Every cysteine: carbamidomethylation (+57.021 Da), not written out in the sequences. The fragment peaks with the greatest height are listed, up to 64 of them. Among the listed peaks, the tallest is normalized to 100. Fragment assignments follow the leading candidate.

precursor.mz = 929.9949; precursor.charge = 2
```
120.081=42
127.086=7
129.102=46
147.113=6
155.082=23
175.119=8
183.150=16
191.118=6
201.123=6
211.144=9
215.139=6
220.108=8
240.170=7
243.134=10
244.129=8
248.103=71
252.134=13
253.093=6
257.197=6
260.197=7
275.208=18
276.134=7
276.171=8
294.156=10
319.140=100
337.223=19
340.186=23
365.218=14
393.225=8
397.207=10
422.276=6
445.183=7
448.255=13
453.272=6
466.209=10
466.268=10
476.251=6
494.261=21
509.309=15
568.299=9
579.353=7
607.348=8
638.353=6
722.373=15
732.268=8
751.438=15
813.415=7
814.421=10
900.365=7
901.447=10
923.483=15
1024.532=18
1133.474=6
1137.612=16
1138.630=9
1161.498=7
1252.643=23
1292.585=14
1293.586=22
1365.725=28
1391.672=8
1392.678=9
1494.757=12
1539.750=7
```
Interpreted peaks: F immonium (120.08), a2 (127.09), y1-H2O (129.10), y1 (147.11), b2 (155.08), b3 (252.13), y2-H2O (257.20), y2 (275.21), a4 (337.22), int PLE (340.19), b4 (365.22), int GPLE (397.21), y3 (422.28), int PLEL (453.27), a5 (466.27), b5-H2O (476.25), b5 (494.26), y4 (509.31), int PLELD (568.30), a6 (579.35), b6 (607.35), y5 (638.35), b7 (722.37), y6 (751.44), y8 (923.48), y9 (1024.53), y10 (1137.61), y11 (1252.64), y12 (1365.73), y13 (1494.76)
Interpretation: PGPLELDLTGDLESFKK (99%)
Mods: none
Matched intensity: 50%
Cleavages seen: 14 of 16
Source protein: Rho GDP-dissociation inhibitor 1 (ARHGDIA, P52565)
Residues: 83-99
Protein's organism: Homo sapiens
Observed mass: 1857.975 Da
Order taken from the database: P1-G2, G10-D11

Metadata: Origin (species): Homo sapiens. Recorded for this sample: clinical group: histologically normal; time: adult; material: monocytes; extract: basic reversed-phase peptide fractionation; method: basic reversed-phase fractionation, LTQ Orbitrap Elite; fraction: 13. Fragmentation was done with HCD.